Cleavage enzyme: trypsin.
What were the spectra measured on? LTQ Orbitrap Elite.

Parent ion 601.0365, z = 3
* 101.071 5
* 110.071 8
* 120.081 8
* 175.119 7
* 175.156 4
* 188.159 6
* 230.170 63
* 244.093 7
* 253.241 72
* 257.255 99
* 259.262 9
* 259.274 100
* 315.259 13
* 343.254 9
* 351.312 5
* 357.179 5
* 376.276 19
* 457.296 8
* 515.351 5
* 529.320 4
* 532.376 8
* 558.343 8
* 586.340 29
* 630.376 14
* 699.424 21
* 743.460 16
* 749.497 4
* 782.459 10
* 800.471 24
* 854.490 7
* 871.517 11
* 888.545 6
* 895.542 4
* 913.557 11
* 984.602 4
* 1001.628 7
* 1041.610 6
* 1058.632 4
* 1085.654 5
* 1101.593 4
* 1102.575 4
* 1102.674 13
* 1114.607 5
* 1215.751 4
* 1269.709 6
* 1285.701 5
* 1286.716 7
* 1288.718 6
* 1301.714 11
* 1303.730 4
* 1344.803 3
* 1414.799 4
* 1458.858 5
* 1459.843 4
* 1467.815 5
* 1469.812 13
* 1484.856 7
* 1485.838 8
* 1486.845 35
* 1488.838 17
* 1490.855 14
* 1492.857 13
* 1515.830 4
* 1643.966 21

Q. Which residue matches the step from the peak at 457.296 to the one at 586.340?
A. A gap of 129.044 fits glutamate (E), residue mass 129.043.

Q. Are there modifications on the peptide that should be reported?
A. Yes, this peptide carries a TMT 6/10/11-plex tag on the N-terminus and a TMT 6/10/11-plex tag on K11.

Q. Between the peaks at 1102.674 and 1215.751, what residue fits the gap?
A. The gap comes to 113.077. The residue that fits is leucine or isoleucine (L/I), residue mass 113.084.

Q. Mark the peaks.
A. 101.071 [immonium Q] | 230.170 [tag ion] | 315.259 [a_1] | 343.254 [b_1] | 357.179 [internal-NEL] | 376.276 [y_1] | 457.296 [b_2] | 515.351 [y_2-NH3] | 532.376 [y_2] | 558.343 [a_3] | 586.340 [b_3] | 630.376 [y_3-NH3] | 699.424 [b_4] | 743.460 [y_4-NH3] | 782.459 [b_5-H2O] | 800.471 [b_5] | 871.517 [y_5-NH3] | 888.545 [y_5] | 895.542 [b_6-H2O] | 913.557 [b_6] | 984.602 [y_6-NH3] | 1001.628 [y_6] | 1041.610 [b_7] | 1085.654 [y_7-NH3] | 1102.674 [y_7] | 1215.751 [y_8] | 1344.803 [y_9] | 1458.858 [y_10]

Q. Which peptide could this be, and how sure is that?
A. [TMT6plex]-LNELTLQIDRK[TMT6plex] (confidence 99%)

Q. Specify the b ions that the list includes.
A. b1, b2, b3, b4, b5, b6 and b7.

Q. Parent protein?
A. Kinesin-like protein (MGAL_10B045046, A0A8B6GL53), residues 772 to 782.